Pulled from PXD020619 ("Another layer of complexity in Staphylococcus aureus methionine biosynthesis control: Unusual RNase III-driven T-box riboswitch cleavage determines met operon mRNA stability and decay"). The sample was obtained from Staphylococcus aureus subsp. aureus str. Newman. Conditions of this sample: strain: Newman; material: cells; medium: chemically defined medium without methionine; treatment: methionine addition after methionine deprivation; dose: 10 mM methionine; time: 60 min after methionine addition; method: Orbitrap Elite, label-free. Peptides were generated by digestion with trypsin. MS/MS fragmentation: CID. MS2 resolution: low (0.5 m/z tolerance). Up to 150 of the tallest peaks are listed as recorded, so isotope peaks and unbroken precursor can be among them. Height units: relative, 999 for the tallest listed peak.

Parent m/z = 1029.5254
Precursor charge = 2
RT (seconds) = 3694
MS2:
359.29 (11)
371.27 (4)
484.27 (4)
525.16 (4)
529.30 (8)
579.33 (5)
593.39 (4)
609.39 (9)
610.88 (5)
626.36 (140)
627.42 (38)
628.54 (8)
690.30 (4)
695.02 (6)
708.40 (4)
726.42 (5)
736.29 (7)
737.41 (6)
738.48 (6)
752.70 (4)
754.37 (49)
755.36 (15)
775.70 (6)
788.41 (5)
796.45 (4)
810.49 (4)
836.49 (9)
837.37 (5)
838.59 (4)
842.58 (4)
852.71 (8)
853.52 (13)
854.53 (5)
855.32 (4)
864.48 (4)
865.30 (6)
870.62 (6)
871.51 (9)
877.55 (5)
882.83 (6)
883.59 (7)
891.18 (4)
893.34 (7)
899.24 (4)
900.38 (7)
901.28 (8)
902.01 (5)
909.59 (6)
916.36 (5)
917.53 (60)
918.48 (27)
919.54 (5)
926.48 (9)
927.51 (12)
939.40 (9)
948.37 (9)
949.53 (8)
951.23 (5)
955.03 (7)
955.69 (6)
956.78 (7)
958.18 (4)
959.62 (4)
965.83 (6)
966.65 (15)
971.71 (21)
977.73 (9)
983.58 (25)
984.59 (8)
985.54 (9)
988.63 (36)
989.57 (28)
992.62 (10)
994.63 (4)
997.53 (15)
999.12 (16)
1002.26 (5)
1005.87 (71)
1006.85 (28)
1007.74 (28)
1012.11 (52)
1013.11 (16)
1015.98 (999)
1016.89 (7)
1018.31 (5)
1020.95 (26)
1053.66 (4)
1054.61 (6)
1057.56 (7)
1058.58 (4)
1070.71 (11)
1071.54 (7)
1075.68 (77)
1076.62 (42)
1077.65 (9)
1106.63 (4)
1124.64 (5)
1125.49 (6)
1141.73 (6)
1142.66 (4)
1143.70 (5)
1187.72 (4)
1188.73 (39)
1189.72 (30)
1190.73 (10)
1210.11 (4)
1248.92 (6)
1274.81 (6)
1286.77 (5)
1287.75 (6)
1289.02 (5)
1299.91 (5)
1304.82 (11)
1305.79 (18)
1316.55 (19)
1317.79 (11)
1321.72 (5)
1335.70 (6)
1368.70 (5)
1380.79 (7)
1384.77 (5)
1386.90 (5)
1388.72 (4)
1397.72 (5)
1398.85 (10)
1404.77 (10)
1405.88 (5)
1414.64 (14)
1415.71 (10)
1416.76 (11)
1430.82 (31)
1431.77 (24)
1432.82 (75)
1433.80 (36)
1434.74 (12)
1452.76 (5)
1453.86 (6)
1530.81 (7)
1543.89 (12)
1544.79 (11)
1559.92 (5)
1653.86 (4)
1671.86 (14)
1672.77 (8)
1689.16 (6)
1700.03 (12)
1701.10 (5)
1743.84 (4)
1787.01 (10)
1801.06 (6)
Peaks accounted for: 626.36 (y6), 754.37 (y7 +Q), 917.53 (y8 +Y), 988.63 (y9 +A), 1075.68 (y10 +S), 1188.73 (y11 +L), 1430.82 (y13 +NQ), 983.58 (b8), 1432.82 (b12), 971.71 (y9-NH3), 627.42 (y6 M+1), 755.36 (y7 M+1), 918.48 (y8 M+1), 984.59 (b8 M+1), 989.57 (y9 M+1), 1076.62 (y10 M+1), 1189.72 (y11 M+1), 1431.77 (y13 M+1), 1433.80 (b12 M+1)
Peptide: M[Oxidation]KE[Dehydrated]QLNQLSAYQPGLSPR, 0.85
Theoretical neutral mass: 2057.0364 Da | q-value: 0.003 | Protein's organism: Staphylococcus aureus | Neutral mass: 2057.036 Da | Order taken from the database: M1-L5, N6-Q7, P13-R18